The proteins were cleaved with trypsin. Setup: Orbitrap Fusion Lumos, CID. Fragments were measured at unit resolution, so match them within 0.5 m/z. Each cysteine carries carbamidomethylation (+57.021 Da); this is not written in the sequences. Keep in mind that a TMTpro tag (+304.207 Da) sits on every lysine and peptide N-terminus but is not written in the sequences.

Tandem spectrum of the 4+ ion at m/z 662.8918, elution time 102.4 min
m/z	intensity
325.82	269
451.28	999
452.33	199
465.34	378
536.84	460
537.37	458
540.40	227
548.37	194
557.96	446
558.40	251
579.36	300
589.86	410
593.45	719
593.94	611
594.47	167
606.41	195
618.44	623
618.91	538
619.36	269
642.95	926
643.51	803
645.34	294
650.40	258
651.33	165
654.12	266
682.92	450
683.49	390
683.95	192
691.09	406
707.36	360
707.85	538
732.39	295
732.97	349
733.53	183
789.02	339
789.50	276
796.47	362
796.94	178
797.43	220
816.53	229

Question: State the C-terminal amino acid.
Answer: It is lysine (K).

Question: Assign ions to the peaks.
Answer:
325.82 → y3++
451.28 → y1
452.33 → y1 M+1
579.36 → y2
593.45 → b9++
642.95 → b10++
650.40 → y3
682.92 → y9++
707.85 → b11++
732.39 → y10++
789.02 → b12++
796.47 → y12++
816.53 → b5

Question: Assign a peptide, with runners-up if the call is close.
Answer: VLVTVIQGAVEYPDPIAQK, probability 0.99

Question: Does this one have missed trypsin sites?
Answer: No.

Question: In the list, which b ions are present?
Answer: b5, b9, b10, b11 and b12.